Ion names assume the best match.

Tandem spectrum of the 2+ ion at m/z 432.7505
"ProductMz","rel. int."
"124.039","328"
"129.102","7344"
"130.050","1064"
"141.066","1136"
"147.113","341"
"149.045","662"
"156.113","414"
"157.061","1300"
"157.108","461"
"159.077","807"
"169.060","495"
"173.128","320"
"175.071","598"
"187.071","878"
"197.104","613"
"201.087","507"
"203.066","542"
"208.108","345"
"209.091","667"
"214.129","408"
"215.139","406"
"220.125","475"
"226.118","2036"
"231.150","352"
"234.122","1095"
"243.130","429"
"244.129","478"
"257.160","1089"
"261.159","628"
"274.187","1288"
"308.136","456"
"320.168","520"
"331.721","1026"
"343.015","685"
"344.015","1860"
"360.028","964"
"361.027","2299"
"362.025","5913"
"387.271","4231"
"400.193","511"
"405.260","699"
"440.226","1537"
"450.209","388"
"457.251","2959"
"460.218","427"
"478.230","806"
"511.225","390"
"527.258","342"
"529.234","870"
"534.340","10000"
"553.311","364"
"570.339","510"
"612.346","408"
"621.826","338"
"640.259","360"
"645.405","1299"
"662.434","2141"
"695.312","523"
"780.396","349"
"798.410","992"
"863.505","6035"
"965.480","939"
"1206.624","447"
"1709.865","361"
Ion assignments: y2 +VR 274.19; y3 +I 387.27; y4 +F 534.34; y5 +K 662.43; y5^2 331.72; b2 +SD 203.07; b4 +KF 478.23; y1-H2O 157.11; y2-NH3 257.16; y5-NH3 645.41; b4-H2O 460.22; a2 175.07
Putative peptide: SDKFIVR [near certain]
PTMs: none
Chemical formula: C39H65N11O11
Monoisotopic mass: 863.4865 Da
Precursor mass error: -0.1 ppm
Explained intensity: 30%
Backbone bonds with an ion: 4 of 6
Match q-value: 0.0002
From protein: Large ribosomal subunit protein uL2 (rplB, A0A0B6AN09)
Species: Priestia megaterium
Precursor neutral mass: 863.486 Da
Residues whose order the peaks leave open: S1-D2, V6-R7

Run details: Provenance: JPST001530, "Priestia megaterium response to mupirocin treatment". The analysed material came from Priestia megaterium NBRC 15308 = ATCC 14581. Sample details: strain: NBRC 15308 (ATCC 14581). Cleavage enzyme: trypsin. Mass spectrometer: Q Exactive.